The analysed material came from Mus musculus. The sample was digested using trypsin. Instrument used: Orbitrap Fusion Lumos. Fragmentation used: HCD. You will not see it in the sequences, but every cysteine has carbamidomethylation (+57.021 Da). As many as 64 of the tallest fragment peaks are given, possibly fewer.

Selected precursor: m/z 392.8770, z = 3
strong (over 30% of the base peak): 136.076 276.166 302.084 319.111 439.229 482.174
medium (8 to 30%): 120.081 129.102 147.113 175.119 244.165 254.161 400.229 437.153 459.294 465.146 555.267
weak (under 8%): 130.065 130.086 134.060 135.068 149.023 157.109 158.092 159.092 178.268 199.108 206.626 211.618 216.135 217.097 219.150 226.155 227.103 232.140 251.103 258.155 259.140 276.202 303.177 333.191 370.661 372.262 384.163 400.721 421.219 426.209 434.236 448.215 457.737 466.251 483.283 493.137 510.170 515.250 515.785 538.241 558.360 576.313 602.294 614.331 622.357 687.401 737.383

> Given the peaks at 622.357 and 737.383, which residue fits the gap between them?
Between the peaks lies a gap of 115.026, matching aspartate (D), for which the residue mass is 115.027.

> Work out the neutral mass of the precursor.
From (m/z − 1.00728) × 3 we get 1175.609 Da.

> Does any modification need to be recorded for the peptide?
No reportable modification.

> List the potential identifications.
RPWDYSKPK
Match probability: 99%

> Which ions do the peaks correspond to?
y1-H2O at 129.102; y1-NH3 at 130.086; imm. Y at 136.076; y1 at 147.113; imm. W at 159.092; b3-H2O++ at 211.618; y2-H2O at 226.155; y2 at 244.165; b2 at 254.161; y3 at 372.262; y4 at 459.294; b4-NH3 at 538.241; b4 at 555.267; y5 at 622.357; y6 at 737.383